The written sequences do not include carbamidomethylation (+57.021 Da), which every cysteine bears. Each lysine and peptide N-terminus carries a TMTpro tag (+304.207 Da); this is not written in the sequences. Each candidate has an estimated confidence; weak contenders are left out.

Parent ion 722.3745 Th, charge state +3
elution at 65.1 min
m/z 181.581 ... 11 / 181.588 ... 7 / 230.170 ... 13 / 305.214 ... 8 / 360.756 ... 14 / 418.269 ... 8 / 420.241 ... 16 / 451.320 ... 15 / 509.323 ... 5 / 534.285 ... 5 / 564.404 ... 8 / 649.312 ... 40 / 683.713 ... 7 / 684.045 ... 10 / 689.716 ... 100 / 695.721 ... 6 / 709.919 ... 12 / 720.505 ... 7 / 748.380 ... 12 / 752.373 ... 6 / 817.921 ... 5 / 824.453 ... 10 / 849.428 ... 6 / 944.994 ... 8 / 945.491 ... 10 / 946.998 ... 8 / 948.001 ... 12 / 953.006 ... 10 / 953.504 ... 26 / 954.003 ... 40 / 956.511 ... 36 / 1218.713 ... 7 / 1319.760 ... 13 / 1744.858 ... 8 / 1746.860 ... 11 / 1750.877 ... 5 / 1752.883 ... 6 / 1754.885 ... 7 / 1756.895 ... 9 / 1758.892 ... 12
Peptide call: DNDVTSNLS[+79.9663]DRLK, 90%; alternatively DNDVTS[+79.9663]NLSDRLK, 10%
Same sequence; the site is what is uncertain.
PTMs: phosphorylation on S9; Chemical formula: C75[13C]14H152N21[15N]4O34P; Bond coverage: 9 of 12; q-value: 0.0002; From protein: Uncharacterized protein (PF3D7_0723400, Q8IBL9); Organism: Plasmodium falciparum; Neutral mass: 2164.102 Da
Annotation, taking the likeliest candidate:
m/z 181.581 ... 11 <?> / 181.588 ... 7 <?> / 230.170 ... 13 <?> / 305.214 ... 8 <intact tag> / 360.756 ... 14 <y3++> / 418.269 ... 8 <y4++> / 420.241 ... 16 <b1> / 451.320 ... 15 <y1> / 509.323 ... 5 <y6-H3PO4++> / 534.285 ... 5 <b2> / 564.404 ... 8 <y2> / 649.312 ... 40 <b3> / 683.713 ... 7 <?> / 684.045 ... 10 <?> / 689.716 ... 100 <p-H3PO4+++> / 695.721 ... 6 <?> / 709.919 ... 12 <y10-H3PO4++> / 720.505 ... 7 <y3> / 748.380 ... 12 <b4> / 752.373 ... 6 <b11-H3PO4++> / 817.921 ... 5 <?> / 824.453 ... 10 <y12-H3PO4++> / 849.428 ... 6 <b5> / 944.994 ... 8 <?> / 945.491 ... 10 <?> / 946.998 ... 8 <?> / 948.001 ... 12 <?> / 953.006 ... 10 <?> / 953.504 ... 26 <?> / 954.003 ... 40 <?> / 956.511 ... 36 <?> / 1218.713 ... 7 <y8-H3PO4> / 1319.760 ... 13 <y9-H3PO4> / 1744.858 ... 8 <?> / 1746.860 ... 11 <?> / 1750.877 ... 5 <?> / 1752.883 ... 6 <?> / 1754.885 ... 7 <?> / 1756.895 ... 9 <?> / 1758.892 ... 12 <?>

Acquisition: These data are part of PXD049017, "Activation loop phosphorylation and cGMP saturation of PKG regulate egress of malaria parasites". Species sampled: Plasmodium falciparum 3D7. Sample details: strain: 3D7; material: schizonts; treatment: compound 2 for 2 h then washout for 15 min; extract: phosphopeptides (SMOAC TiO2 and Fe-NTA), high pH reversed-phase fraction; tmt mix: PKG-GFP control, pkg T695A and pkg T695E lines (rapamycin treated), 3 biological x 2 technical replicates; fraction: 4. The sample was digested using trypsin. The spectra come from Orbitrap Eclipse, and fragmentation was by HCD.